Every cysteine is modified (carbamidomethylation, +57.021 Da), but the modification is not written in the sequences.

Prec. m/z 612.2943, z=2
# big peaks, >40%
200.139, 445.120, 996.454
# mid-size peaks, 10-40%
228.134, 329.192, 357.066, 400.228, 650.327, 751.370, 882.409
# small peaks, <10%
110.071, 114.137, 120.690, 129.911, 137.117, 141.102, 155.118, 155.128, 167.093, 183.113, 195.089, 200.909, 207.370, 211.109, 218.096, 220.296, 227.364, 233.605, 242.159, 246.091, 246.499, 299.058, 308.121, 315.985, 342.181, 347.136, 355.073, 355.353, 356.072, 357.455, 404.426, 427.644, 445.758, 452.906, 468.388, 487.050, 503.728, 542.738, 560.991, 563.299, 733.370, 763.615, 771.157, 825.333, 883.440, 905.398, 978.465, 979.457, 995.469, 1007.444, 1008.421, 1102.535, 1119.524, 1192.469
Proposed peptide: NINMTSYASSK(+8)
Conf.: 99%
Next best: nothing close
Chemical formula: C44[13C]6H82N12[15N]2O19S; Share of listed intensity explained: 58%; Cleavages seen: 9 of 10; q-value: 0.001; Protein match: 7alpha-hydroxysteroid dehydrogenase (hdhA, P0AET9); Species: Escherichia coli; Residues the ladder does not order: N1-I2
Peak identities: y1-H2O (137.117), y1 (155.128), a2 (200.139), b2-NH3 (211.109), internal NM-CO (218.096), b2 (228.134), y2 (242.159), internal NM (246.091), y3 (329.192), b3 (342.181), y4 (400.228), y5 (563.299), y6 (650.327), y7-H2O (733.370), y7 (751.370), y8 (882.409), y9 (996.454)

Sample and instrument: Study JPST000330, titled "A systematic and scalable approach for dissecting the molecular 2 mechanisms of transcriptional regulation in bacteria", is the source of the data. The sample was taken from Escherichia coli. Digested with trypsin. How were the spectra acquired? On LTQ Orbitrap Elite, using HCD.